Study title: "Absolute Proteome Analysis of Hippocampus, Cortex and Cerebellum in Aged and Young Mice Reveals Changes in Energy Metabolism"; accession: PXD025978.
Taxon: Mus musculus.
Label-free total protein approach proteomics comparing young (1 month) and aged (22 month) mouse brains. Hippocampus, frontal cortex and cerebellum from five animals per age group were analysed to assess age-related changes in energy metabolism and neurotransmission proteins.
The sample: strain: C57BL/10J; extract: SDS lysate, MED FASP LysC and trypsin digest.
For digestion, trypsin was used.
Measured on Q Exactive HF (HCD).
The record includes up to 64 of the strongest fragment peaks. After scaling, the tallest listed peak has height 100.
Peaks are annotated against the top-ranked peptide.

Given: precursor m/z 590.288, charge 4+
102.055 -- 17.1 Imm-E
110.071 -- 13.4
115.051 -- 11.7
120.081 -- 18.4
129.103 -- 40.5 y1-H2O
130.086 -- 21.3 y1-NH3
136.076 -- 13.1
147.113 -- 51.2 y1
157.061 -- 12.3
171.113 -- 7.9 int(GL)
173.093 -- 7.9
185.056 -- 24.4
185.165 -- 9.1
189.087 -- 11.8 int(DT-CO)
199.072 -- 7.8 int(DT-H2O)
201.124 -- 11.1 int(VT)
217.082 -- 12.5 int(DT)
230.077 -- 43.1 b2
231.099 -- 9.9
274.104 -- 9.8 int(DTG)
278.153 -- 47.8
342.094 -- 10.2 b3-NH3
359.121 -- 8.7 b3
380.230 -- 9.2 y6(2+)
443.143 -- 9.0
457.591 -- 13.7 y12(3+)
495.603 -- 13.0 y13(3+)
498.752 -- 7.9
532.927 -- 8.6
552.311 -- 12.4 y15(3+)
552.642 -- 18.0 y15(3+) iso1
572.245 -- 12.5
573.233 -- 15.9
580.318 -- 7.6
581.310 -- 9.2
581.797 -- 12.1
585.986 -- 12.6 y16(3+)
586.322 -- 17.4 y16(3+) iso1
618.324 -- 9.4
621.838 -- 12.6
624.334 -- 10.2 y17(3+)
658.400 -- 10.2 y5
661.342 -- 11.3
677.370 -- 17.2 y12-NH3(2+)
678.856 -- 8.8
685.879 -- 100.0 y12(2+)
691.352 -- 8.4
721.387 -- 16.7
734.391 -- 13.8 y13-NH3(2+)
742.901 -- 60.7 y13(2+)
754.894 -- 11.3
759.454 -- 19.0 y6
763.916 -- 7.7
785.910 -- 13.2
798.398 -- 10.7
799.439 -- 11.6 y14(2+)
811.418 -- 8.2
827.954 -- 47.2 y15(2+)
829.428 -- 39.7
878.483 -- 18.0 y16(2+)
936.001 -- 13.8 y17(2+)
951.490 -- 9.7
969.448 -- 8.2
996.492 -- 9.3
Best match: DNEEDTGLNPGRDSVTNQIRK
Confidence in the match: 99%
Close rivals: none
Modifications: none
Formula: C94H156N32O39
Monoisotopic mass: 2357.1207 Da
Intensity explained: 61%
Bond coverage: 11 of 20
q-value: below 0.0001
Protein: Receptor-type tyrosine-protein phosphatase zeta (Ptprz1, B9EKR1)
Organism: Mus musculus
Observed mass: 2357.123 Da
Order not shown by the fragments: D1-N2, P10-V15, N17-R20